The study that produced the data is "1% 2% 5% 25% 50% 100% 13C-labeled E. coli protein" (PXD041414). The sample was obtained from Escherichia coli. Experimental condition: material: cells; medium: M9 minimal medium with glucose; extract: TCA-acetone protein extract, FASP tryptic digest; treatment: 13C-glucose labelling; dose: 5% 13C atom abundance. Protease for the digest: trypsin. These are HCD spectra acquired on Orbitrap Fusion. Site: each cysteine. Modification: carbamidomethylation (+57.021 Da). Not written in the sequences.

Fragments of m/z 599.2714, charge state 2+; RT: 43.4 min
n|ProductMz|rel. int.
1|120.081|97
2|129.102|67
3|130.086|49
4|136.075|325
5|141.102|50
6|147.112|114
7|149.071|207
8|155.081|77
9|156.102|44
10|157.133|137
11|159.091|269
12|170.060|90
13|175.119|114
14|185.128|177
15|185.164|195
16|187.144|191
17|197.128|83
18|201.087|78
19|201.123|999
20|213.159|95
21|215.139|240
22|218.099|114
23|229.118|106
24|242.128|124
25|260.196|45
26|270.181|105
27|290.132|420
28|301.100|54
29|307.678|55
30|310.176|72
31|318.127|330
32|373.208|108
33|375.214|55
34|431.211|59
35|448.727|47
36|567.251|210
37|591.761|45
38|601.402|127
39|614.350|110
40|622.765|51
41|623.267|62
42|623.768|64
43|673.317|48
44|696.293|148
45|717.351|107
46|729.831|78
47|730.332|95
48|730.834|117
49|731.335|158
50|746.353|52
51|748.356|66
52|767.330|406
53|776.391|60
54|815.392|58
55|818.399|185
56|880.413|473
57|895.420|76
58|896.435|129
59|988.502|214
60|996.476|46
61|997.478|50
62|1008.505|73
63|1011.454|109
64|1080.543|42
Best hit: WMIAEGYGDR - very strong, 99%
Mods: none
Molecular formula: C53H76N14O16S
Calculated monoisotopic mass: 1196.5284 Da
Precursor mass error: -0.2 ppm
Bond coverage: 6 of 9
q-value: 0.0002
Species: Escherichia coli
Neutral mass: 1196.528 Da
Residues whose order the peaks leave open: G6-D9
Explained peaks:
- imm(Y), 136.075
- imm(W), 159.091
- y1, 175.119
- a2, 290.132
- b2, 318.127
- b3, 431.211
- y5, 567.251
- y6, 696.293
- y7, 767.330
- y8, 880.413
- y9, 1011.454